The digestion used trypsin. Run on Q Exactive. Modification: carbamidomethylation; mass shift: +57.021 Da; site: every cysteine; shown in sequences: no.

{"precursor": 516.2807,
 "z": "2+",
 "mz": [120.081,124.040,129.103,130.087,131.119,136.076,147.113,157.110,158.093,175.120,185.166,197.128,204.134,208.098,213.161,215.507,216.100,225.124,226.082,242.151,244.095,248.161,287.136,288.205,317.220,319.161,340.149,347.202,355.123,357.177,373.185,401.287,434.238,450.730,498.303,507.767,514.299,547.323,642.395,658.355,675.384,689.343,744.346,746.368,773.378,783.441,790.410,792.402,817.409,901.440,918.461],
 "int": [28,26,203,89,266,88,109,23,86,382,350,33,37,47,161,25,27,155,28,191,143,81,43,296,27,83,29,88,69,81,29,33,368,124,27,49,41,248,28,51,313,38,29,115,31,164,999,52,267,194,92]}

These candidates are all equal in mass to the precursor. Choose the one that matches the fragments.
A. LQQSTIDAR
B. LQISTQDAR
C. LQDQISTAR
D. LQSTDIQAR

C

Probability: 99%
Ion assignments:
157.110 y1-H2O
158.093 y1-NH3
175.120 y1
216.100 internal-QD-CO
225.124 b2-NH3
242.151 b2
244.095 internal-QD
340.149 b3-NH3
347.202 y3
357.177 b3
434.238 y4
450.730 y8-H2O++
507.767 parent-NH3++
547.323 y5
658.355 y6-NH3
675.384 y6
773.378 y7-NH3
790.410 y7
901.440 y8-NH3
918.461 y8